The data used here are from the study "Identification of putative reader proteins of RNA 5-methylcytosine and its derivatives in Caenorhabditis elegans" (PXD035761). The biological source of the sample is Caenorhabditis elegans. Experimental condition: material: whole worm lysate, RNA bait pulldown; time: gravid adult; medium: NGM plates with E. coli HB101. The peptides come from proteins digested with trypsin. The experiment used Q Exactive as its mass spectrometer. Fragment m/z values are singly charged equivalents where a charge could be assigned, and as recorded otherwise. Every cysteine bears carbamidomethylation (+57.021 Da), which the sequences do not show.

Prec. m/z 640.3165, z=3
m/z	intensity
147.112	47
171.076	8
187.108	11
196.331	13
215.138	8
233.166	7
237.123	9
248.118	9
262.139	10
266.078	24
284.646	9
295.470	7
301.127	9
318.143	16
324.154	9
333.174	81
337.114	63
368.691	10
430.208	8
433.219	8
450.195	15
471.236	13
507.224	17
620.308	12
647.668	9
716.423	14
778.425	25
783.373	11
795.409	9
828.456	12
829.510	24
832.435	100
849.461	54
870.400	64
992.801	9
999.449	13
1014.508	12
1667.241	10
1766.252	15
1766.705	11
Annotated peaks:
- 147.11: y1 +K
- 262.14: y2 +D
- 507.22: y4 +NM
- 620.31: y5 +L
- 783.37: y6 +Y
- 870.40: y7 +S
- 999.45: y8 +E
- 301.13: b2 +YH
- 471.24: b4 +IG
- 284.65: b5^2+ +P
- 333.17: b6^2+ +P
- 778.43: b7 +L
- 849.46: b8 +A
Possible identities:
* YHIGPPLAAESYLNMDK, probability 99%
Monoisotopic mass: 1917.9295 Da; Mass error: -0.9 ppm; Share of listed intensity explained: 45%; From protein: Methylcrotonoyl-CoA carboxylase subunit alpha, mitochondrial (mccc-1, O45430); Species: Caenorhabditis elegans; Neutral mass: 1917.928 Da; Residues whose order the peaks leave open: Y1-H2, I3-G4, N14-M15